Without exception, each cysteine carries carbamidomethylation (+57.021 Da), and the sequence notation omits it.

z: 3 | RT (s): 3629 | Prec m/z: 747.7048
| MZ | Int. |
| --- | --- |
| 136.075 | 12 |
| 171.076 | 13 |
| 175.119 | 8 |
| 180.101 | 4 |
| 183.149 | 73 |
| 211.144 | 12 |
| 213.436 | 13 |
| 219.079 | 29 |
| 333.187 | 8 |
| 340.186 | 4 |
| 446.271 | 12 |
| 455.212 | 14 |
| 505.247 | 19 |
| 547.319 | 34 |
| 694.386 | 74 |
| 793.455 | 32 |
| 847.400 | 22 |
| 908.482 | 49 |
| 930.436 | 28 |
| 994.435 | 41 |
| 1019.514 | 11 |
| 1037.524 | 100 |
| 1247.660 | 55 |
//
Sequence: DMDKPFLM[+15.9949]PIEDVFTITGR
Confidence: 0.98
Elemental formula: C100H157N23O31S2
Error: +3.1 ppm
Intensity explained: 94%
Neutral mass: 2240.093 Da
Peak identities: 175.12 y_1 +R | 333.19 y_3 +TG | 446.27 y_4 +I | 547.32 y_5 +T | 694.39 y_6 +F | 793.46 y_7 +V | 908.48 y_8 +D | 1037.52 y_9 +E | 1247.66 y_11 +PI | 847.40 b_7 | 994.44 b_8 +M[+15.9949] | 1019.51 y_9-H2O | 930.44 b_8-CH4SO | 219.08 a_2 | 183.15 internal PI-CO | 211.14 internal PI | 340.19 internal PIE | 455.21 internal PIED | 505.25 internal PFLM[+15.9949]

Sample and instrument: The protease used was trypsin. For these measurements the instrument was Q Exactive HF.